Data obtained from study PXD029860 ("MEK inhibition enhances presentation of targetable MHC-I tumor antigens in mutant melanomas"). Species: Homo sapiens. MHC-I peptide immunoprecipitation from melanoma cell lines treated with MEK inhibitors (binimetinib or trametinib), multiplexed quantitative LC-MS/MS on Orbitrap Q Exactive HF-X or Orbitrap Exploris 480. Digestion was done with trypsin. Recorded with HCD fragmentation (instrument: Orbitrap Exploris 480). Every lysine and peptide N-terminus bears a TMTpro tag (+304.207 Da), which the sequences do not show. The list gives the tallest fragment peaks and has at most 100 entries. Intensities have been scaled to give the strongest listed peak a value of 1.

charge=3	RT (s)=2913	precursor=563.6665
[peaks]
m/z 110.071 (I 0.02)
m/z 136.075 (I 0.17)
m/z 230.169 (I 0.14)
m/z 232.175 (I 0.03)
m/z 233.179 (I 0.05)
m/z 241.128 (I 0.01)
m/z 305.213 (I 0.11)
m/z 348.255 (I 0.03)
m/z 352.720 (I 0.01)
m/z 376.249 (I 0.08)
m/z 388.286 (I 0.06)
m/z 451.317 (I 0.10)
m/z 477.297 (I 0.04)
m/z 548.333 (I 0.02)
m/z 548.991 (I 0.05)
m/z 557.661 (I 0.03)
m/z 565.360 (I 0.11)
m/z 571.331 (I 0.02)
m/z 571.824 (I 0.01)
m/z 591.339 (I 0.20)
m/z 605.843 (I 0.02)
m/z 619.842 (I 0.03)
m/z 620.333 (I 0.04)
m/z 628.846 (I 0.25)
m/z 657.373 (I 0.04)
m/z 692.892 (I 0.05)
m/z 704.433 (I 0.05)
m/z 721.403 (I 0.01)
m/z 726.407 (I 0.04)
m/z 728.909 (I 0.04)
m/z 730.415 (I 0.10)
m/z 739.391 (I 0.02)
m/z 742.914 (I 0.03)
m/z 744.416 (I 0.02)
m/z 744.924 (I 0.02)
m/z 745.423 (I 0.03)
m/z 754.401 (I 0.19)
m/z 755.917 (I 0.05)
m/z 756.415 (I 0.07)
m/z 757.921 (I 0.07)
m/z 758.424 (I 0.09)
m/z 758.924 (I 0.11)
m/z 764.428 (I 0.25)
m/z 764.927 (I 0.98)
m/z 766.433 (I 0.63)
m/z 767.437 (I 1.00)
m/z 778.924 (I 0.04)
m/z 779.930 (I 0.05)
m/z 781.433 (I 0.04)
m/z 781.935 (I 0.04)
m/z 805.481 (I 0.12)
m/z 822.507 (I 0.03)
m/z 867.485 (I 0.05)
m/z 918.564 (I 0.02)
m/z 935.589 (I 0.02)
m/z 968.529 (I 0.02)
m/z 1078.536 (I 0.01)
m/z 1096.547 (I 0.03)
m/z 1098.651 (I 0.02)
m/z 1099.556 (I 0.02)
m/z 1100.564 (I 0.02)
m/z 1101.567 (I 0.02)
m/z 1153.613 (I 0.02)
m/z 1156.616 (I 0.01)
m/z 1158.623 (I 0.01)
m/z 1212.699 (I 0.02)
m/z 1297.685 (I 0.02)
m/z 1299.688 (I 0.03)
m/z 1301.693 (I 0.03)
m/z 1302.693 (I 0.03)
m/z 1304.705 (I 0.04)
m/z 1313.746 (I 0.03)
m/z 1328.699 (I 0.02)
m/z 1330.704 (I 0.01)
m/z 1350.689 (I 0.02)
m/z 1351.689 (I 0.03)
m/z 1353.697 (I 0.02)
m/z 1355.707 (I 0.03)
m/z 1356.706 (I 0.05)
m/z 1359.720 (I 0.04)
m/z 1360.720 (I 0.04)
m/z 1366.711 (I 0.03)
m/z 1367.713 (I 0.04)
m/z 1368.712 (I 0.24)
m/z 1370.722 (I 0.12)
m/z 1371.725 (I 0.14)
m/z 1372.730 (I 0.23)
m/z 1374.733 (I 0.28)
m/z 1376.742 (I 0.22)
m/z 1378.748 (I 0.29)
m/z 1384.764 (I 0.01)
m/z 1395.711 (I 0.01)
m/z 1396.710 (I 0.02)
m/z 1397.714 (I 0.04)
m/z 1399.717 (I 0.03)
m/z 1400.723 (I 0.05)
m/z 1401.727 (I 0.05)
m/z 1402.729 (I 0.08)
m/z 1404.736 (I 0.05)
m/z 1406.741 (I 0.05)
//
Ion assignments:
ion	m/z
y1 +K	451.317
y2 +N	565.360
y4 +TR	822.507
y5 +I	935.589
y6 +Y	1098.651
y7 +N	1212.699
y8 +T	1313.746
y8++	657.373
b1 +A	376.249
b2 +T	477.297
b3 +N	591.339
b4 +Y	754.401
b5 +I	867.485
b6 +T	968.529
b8++ +RN	619.842
y2-NH3	548.333
y3-NH3	704.433
y3-NH3++	352.720
y4-NH3	805.481
y5-NH3	918.564
a1	348.255
a4	726.407
precursor-H2O+++	557.661
imm(Y)	136.075
tag ion	305.213
Top candidate: ATNYITRNK (confident)
Theoretical neutral mass: 1687.9866 Da | Mass error: -5.3 ppm | Intensity explained: 19% | Cleavages seen: 8 of 8 | Protein's organism: Homo sapiens | Cleavage: one end was not made by the enzyme | Residues the ladder does not order: none